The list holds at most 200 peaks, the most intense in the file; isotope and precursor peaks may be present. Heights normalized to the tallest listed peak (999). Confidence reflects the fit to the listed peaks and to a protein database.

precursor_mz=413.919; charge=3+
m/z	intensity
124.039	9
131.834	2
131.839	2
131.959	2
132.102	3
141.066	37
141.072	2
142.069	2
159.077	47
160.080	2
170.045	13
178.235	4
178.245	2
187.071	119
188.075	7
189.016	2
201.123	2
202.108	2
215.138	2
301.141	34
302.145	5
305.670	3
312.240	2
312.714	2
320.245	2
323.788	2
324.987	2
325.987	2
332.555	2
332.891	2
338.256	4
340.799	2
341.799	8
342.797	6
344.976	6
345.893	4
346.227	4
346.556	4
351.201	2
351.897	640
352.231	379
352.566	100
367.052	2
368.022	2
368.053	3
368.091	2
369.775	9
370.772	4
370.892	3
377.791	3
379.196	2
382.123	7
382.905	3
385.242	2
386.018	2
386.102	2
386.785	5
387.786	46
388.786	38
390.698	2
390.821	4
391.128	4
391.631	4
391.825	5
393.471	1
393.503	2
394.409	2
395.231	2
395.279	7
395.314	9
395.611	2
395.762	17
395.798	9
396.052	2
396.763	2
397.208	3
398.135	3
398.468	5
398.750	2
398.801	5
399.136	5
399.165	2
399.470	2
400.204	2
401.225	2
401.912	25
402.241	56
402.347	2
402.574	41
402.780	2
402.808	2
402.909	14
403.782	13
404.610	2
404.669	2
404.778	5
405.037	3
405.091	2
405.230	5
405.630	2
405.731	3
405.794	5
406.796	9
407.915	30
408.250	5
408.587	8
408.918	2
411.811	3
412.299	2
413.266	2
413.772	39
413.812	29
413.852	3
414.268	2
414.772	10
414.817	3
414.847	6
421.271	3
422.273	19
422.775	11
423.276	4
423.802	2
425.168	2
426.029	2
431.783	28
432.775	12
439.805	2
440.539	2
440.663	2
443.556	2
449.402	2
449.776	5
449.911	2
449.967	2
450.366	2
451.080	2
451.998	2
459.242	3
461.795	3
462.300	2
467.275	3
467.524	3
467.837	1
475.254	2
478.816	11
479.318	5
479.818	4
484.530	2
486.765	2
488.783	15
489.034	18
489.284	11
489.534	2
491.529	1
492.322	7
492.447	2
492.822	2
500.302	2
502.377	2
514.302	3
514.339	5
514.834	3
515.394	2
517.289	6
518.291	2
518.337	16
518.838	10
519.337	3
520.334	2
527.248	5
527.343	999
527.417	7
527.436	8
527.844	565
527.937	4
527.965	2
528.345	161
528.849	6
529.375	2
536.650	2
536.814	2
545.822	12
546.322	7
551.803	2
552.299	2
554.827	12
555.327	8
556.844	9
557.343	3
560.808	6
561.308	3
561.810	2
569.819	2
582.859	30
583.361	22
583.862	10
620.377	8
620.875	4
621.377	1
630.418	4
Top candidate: GEPIGRGTKVIL
Confidence: fairly confident, 90%
Modified residues: none
Share of listed intensity explained: 78%
Bond coverage: 5 of 11
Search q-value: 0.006
Precursor neutral mass: 1238.735 Da
Stretches of unproven order: G1-E2, G5-R6, G7-I11
Fragment ions: y10^2 (527.343), y10^3 (351.897), y10^2 13C (527.844), y10^3 13C (352.231), y10^2 13C2 (528.345), b2 (187.071), y10^3 13C2 (352.566), a2 (159.077), prec-18^3 (407.915), y11-18^2 (582.859), y11-18^2 13C (583.361), y8^2 (422.273), y10-18^2 (518.337), b11-18^2 (545.822), b11^2 (554.827), y8^2 13C (422.775), y9^2 (478.816), y10-18^2 13C (518.838), y11-18^2 13C2 (583.862), prec^2 (620.377), b11^2 13C (555.327), b2 13C (188.075), b11-18^2 13C (546.322), y10^2 13C3 (528.849), prec-18^3 13C (408.250), y9^2 13C (479.318), y8^2 13C2 (423.276), y6 (630.418), y9^2 13C2 (479.818), prec^2 13C (620.875), y10-18^2 13C2 (519.337), b6^2 (305.670), b4 (397.208), y1 (132.102), a2 13C (160.080), b4-18 (379.196), prec^2 13C2 (621.377)

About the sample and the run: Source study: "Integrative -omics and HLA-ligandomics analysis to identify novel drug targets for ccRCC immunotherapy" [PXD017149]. Material from Homo sapiens was analysed. HLA class I (W6/32) and class II (Tü39, L243) peptide complexes immunoaffinity purified from tissue; peptides analysed by reversed-phase nanoLC-MS/MS on LTQ Orbitrap, five technical replicates per sample; Proteome Discoverer search, unspecific cleavage, 5% FDR. The sample: material: kidney tumor tissue; clinical group: clear cell renal cell carcinoma. Enzyme: none (no digestion step). Data were collected with CID fragmentation on LTQ Orbitrap.